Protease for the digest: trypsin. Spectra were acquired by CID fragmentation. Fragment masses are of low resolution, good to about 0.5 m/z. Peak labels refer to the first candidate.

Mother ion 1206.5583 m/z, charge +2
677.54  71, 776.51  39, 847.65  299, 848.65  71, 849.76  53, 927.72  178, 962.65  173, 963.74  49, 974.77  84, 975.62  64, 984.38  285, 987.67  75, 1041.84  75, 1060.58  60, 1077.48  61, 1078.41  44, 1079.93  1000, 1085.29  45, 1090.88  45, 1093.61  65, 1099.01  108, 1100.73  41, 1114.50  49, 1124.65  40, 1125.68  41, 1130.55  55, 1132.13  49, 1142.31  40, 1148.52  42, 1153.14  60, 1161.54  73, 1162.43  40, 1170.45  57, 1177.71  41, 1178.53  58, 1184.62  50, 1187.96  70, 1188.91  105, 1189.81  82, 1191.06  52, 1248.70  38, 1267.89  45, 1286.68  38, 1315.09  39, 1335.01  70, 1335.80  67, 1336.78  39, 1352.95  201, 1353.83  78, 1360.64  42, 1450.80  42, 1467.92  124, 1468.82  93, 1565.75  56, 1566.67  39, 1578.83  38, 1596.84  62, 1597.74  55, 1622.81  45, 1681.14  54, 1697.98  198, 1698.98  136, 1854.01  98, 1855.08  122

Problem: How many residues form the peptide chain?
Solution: Residue count: 21.

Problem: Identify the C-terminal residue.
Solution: Arginine, written R.

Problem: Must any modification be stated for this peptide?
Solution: No, there is none to report.

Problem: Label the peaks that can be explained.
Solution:
| m/z | ion |
|---|---|
| 847.65 | y7 |
| 984.38 | y17++ |
| 1352.95 | y11 |
| 1697.98 | y14 |
| 927.72 | y16++ |
| 962.65 | y8 |
| 1698.98 | y14 isotope |
| 1467.92 | y12 |
| 1855.08 | y16 isotope |
| 1099.01 | y19++ |
| 1854.01 | y16 |
| 1468.82 | y12 isotope |
| 1353.83 | y11 isotope |
| 1041.84 | y18++ |
| 848.65 | y7 isotope |
| 677.54 | y5 |
| 1596.84 | y13 |
| 1060.58 | b10 |
| 1565.75 | b14 |
| 1597.74 | y13 isotope |
| 963.74 | y8 isotope |
| 776.51 | y6 |
| 1566.67 | b14 isotope |
| 1578.83 | y13-H2O |

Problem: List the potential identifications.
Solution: SENDIGVTEDQFDDAVNFLKR
Match confidence: 99%

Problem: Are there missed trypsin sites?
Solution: The chain stayed uncut after K20, which makes 1.

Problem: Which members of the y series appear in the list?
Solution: y5, y6, y7, y8, y11, y12, y13, y14, y16, y17, y18 and y19.

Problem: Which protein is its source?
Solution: Uncharacterized protein YjcQ (yjcQ, O31639), residues 22 to 42.